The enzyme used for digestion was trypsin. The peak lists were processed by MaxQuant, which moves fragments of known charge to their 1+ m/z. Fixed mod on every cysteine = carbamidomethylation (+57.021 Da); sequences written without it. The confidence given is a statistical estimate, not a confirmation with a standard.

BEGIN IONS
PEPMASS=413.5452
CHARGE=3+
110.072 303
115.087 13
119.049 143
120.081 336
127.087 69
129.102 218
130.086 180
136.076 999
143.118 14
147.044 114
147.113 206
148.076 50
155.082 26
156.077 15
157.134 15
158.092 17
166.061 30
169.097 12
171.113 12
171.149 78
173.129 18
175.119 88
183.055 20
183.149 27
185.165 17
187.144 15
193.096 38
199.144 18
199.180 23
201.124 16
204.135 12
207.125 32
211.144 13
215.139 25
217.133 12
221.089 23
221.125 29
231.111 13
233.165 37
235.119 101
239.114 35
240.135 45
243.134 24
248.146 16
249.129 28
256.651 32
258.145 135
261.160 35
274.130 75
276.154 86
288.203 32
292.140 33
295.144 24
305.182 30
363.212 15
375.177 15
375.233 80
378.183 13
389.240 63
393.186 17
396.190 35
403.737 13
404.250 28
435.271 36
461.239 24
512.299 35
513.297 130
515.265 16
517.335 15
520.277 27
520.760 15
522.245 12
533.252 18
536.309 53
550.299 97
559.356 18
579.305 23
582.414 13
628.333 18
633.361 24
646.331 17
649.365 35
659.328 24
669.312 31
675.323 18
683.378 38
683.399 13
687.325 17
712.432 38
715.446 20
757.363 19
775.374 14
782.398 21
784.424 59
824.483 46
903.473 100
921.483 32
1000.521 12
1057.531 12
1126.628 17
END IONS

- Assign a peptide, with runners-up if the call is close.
  * YGPHTFFLEK (prob. 99%)

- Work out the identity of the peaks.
  147.113 = y1, 276.154 = y2, 389.240 = y3, 536.309 = y4, 683.378 = y5, 784.424 = y6, 921.483 = y7, 461.239 = y7 2+, 221.089 = b2, 129.102 = y1-H2O, 130.086 = y1-NH3, 258.145 = y2-H2O, 903.473 = y7-H2O, 1000.521 = y8-H2O, 1057.531 = y9-H2O, 193.096 = a2, 127.087 = internal GP-CO, 155.082 = internal GP, 207.125 = internal PH-CO, 215.139 = internal LE-CO, 233.165 = internal FL-CO, 235.119 = internal PH, 239.114 = internal HT, 243.134 = internal LE, 261.160 = internal FL, 292.140 = internal GPH, 295.144 = internal FF, 378.183 = internal TFF-H2O, 393.186 = internal GPHT, 396.190 = internal TFF, 533.252 = internal HTFF, 110.072 = imm. H, 120.081 = imm. F, 136.076 = imm. Y

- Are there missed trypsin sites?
  No missed sites.

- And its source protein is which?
  Transmembrane protein 177 (LOC118264910, A0A9R0EGV1, Spodoptera frugiperda), residues 35 to 44 (other genes whose proteins hold it: 1).

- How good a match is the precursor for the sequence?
  The deviation from the calculated m/z of 413.5450 is +0.5 ppm.